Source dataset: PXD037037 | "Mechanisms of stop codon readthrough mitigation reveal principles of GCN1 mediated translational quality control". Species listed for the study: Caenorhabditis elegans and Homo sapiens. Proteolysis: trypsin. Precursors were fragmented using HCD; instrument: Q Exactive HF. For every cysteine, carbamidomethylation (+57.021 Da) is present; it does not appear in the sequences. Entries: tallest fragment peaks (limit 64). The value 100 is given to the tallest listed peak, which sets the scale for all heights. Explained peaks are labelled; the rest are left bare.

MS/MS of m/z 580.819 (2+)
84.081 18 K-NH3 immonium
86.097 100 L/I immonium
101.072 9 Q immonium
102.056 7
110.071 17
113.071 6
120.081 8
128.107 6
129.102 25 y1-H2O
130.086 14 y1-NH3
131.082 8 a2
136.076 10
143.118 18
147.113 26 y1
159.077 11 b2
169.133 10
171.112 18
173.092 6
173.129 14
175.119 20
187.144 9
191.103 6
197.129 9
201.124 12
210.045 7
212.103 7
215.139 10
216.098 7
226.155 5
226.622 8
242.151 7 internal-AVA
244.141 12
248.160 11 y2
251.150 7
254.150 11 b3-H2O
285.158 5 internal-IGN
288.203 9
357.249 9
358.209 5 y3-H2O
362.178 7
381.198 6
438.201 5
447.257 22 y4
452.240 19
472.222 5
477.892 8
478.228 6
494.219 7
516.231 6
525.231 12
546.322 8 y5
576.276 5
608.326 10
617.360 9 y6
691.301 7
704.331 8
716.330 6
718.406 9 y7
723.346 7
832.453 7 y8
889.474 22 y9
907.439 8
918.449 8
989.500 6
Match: GTIGNTAVAQTK
Match confidence: firm
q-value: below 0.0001
Protein: Copper transport protein (CELE_Y58A7A.1, D6RYD3)
Location: 12-23
Observed mass: 1159.623 Da
Stretches of unproven order: G1-T2, A9-Q10